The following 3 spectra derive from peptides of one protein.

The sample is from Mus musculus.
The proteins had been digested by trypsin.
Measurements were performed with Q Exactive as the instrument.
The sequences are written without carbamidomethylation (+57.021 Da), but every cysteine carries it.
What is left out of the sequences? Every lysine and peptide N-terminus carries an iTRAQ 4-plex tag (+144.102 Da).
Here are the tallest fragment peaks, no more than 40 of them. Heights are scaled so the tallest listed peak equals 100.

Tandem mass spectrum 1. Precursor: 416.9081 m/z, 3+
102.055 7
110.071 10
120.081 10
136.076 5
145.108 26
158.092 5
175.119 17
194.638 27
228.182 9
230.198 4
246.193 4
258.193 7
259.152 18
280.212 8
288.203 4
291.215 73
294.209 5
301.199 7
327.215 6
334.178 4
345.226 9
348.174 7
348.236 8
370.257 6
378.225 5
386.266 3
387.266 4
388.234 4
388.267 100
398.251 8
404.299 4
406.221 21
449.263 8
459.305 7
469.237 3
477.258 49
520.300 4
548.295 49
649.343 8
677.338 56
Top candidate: NFAAELAPK
Confidence in the match: high, 90%
Labelled peaks:
102.055 7 immonium E
110.071 10 ?
120.081 10 immonium F
136.076 5 ?
145.108 26 cleaved tag
158.092 5 ?
175.119 17 ?
194.638 27 y2^2
228.182 9 ?
230.198 4 ?
246.193 4 ?
258.193 7 ?
259.152 18 b1
280.212 8 ?
288.203 4 ?
291.215 73 y1
294.209 5 ?
301.199 7 ?
327.215 6 ?
334.178 4 ?
345.226 9 ?
348.174 7 ?
348.236 8 ?
370.257 6 y2-18
378.225 5 a2
386.266 3 ?
387.266 4 ?
388.234 4 ?
388.267 100 y2
398.251 8 ?
404.299 4 ?
406.221 21 b2
449.263 8 a3
459.305 7 y3
469.237 3 ?
477.258 49 b3
520.300 4 a4
548.295 49 b4
649.343 8 a5
677.338 56 b5

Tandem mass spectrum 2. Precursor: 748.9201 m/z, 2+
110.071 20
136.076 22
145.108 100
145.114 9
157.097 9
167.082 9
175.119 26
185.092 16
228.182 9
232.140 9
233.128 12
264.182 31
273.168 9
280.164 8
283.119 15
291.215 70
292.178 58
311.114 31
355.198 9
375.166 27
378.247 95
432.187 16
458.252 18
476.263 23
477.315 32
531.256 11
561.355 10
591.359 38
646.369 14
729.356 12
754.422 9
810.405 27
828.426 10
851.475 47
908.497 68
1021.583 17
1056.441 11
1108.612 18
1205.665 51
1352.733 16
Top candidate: FPSLGPYNVSK
Confidence in the match: very high, 99%
Labelled peaks:
110.071 20 ?
136.076 22 immonium Y
145.108 100 cleaved tag
145.114 9 ?
157.097 9 int(PS-28)
167.082 9 int(PS-18)
175.119 26 ?
185.092 16 int(PS)
228.182 9 ?
232.140 9 ?
233.128 12 ?
264.182 31 a1
273.168 9 ?
280.164 8 ?
283.119 15 ?
291.215 70 y1
292.178 58 b1
311.114 31 ?
355.198 9 int(PSLG)
375.166 27 int(PYN)
378.247 95 y2
432.187 16 int(GPYN)
458.252 18 b3-18
476.263 23 b3
477.315 32 y3
531.256 11 ?
561.355 10 ?
591.359 38 y4
646.369 14 b5
729.356 12 ?
754.422 9 y5
810.405 27 ?
828.426 10 ?
851.475 47 y6
908.497 68 y7
1021.583 17 y8
1056.441 11 ?
1108.612 18 y9
1205.665 51 y10
1352.733 16 ?

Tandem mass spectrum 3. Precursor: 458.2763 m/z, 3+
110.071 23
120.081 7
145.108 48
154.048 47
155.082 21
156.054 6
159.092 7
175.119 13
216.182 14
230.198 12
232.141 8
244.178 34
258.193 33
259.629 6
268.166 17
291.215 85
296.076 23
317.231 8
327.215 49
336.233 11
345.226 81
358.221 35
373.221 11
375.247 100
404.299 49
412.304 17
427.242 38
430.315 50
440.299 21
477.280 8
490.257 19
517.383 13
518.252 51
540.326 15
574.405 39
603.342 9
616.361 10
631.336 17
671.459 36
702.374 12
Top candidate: VNCLAPGLIK
Confidence in the match: very high, 99%
Labelled peaks:
110.071 23 ?
120.081 7 ?
145.108 48 cleaved tag
154.048 47 ?
155.082 21 ?
156.054 6 ?
159.092 7 ?
175.119 13 ?
216.182 14 a1
230.198 12 ?
232.141 8 ?
244.178 34 b1
258.193 33 ?
259.629 6 ?
268.166 17 int(PGL)
291.215 85 y1
296.076 23 ?
317.231 8 ?
327.215 49 ?
336.233 11 y5^2
345.226 81 ?
358.221 35 b2
373.221 11 ?
375.247 100 ?
404.299 49 y2
412.304 17 ?
427.242 38 ?
430.315 50 ?
440.299 21 ?
477.280 8 ?
490.257 19 a3
517.383 13 y3
518.252 51 b3
540.326 15 ?
574.405 39 y4
603.342 9 a4
616.361 10 ?
631.336 17 b4
671.459 36 y5
702.374 12 b5

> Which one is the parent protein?
Dehydrogenase/reductase SDR family member 4 (Dhrs4, Q99LB2).

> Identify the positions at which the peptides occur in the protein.
FPSLGPYNVSK (177-187), NFAAELAPK (196-204), VNCLAPGLIK (208-217).

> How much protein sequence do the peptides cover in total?
Coverage by residue: 30 of 279 (11%).